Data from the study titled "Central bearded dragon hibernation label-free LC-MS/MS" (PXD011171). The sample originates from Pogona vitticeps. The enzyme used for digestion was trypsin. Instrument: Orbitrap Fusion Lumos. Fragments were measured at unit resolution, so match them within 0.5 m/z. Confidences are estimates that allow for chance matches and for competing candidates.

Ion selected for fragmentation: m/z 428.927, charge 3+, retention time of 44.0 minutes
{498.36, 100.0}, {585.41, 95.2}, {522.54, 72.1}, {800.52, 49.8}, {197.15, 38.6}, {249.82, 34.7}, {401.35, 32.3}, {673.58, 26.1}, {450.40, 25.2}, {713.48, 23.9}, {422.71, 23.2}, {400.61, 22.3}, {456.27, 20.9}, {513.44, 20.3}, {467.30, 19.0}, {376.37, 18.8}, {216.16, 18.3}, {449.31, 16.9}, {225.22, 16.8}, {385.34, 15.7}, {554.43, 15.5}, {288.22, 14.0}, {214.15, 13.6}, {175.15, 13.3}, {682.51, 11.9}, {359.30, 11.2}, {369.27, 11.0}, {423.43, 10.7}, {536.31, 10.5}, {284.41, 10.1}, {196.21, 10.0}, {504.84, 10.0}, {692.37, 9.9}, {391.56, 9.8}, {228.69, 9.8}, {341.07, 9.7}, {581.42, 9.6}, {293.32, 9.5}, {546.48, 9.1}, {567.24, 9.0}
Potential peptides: {"QLGSVSKSPLLR": 0.99}
Elemental formula: C56H101N17O17
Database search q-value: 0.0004
Protein: Protein phosphatase 1 regulatory subunit 1B (PPP1R1B, A0A6J0U2M2)
Residues: 140-151
Fragment annotation:
175.15  y1
214.15  a2
249.82  y4++
288.22  y2
293.32  y5++
385.34  b8-H2O++
401.35  y3
450.40  y8++
467.30  b5-H2O
498.36  y4
513.44  y10-H2O++
522.54  y10++
585.41  y5
713.48  y6
800.52  y7